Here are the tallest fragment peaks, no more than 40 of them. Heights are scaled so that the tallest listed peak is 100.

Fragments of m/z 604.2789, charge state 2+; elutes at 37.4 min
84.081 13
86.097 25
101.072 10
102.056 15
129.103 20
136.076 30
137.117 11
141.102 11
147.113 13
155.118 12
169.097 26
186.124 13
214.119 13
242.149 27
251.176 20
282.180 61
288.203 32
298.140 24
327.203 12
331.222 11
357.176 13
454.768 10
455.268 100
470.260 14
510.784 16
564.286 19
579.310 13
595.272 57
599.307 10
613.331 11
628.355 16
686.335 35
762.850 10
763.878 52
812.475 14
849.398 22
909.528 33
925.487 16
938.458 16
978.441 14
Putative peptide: QTEYSEIDGR(+10.01)
Reliability: 0.99
Mods: a heavy SILAC label on R10
Formula: C43[13C]6H76N10[15N]4O21
Theoretical neutral mass: 1206.5392 Da
Mass error: +3.3 ppm
Protein match: Lamin Dm0 (Lam, P08928)
Position in protein: 246-255
Taxon: Drosophila melanogaster
Observed mass: 1206.543 Da
Peak assignments:
84.081 13 unassigned
86.097 25 immonium L/I
101.072 10 a1
102.056 15 immonium E
129.103 20 unassigned
136.076 30 immonium Y
137.117 11 unassigned
141.102 11 unassigned
147.113 13 unassigned
155.118 12 unassigned
169.097 26 unassigned
186.124 13 unassigned
214.119 13 unassigned
242.149 27 y2
251.176 20 unassigned
282.180 61 unassigned
288.203 32 unassigned
298.140 24 unassigned
327.203 12 unassigned
331.222 11 unassigned
357.176 13 y3
454.768 10 unassigned
455.268 100 unassigned
470.260 14 y4
510.784 16 unassigned
564.286 19 unassigned
579.310 13 unassigned
595.272 57 p-H2O++
599.307 10 y5
613.331 11 unassigned
628.355 16 unassigned
686.335 35 y6
762.850 10 unassigned
763.878 52 unassigned
812.475 14 unassigned
849.398 22 y7
909.528 33 unassigned
925.487 16 unassigned
938.458 16 unassigned
978.441 14 y8

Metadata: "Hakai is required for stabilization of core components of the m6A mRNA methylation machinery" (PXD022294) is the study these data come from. Organism(s): Drosophila melanogaster. Conditions of this sample: strain: S2R+; material: cells; silac mix: Hakai knockdown (heavy) vs lacZ control knockdown (light), forward. Proteolytic enzyme: trypsin. Instrument: Q Exactive Plus, HCD.